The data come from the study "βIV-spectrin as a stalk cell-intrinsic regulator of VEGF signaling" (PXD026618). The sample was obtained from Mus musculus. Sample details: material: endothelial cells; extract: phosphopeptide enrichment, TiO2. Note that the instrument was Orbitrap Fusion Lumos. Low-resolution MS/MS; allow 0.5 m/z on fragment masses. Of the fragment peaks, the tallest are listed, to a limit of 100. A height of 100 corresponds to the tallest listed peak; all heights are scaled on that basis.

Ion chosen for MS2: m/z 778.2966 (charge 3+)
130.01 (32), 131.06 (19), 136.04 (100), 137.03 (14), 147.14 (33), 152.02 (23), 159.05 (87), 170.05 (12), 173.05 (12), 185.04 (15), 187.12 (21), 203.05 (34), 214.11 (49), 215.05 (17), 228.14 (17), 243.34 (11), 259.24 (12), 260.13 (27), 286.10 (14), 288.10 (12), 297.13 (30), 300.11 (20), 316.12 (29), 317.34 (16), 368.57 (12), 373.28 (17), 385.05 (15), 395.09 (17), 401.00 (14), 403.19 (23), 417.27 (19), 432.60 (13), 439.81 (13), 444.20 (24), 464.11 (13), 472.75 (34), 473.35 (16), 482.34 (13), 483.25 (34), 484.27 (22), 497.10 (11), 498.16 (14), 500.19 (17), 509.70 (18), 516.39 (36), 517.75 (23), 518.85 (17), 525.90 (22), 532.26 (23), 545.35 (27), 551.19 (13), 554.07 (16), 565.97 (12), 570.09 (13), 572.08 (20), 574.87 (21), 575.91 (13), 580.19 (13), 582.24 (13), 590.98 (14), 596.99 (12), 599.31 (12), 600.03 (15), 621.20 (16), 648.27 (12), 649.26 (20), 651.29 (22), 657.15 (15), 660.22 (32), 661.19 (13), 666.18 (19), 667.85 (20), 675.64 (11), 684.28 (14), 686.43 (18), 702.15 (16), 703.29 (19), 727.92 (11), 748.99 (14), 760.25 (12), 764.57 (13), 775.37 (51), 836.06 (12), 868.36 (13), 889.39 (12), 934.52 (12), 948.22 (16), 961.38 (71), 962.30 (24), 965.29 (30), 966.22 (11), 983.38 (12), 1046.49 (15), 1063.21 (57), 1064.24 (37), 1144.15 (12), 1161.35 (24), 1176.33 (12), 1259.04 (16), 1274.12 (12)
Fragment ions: 147.14 = y1 +K, 260.13 = y2 +I, 373.28 = y3 +L, 444.20 = y4 +A, 545.35 = y5 +T, 660.22 = y6 +D, 775.37 = y7 +D, 961.38 = y8 +W, 214.11 = b2 +RG, 395.09 = b3 +T[Phospho], 580.19 = b5 +GQ, 1144.15 = b9, 297.13 = b3-H3PO4, 649.26 = b6-H3PO4, 159.05 = immonium W, 661.19 = y6 iso1, 962.30 = y8 iso1
Peptide: RGT[Phospho]GQS[Phospho]DDS[Phospho]DIWDDTALIK
Conf.: 0.99
Modified residues: phosphorylation on T3, phosphorylation on S6 and phosphorylation on S9
Molecular formula: C87H140N25O44P3
Precursor error: -0.8 ppm
Cleavages seen: 12 of 18
Source protein: Survival motor neuron protein (Smn1, P97801)
Organism: Mus musculus
Observed mass: 2331.868 Da
Order taken from the database: R1-G2, G4-Q5, S6-S9, D10-I11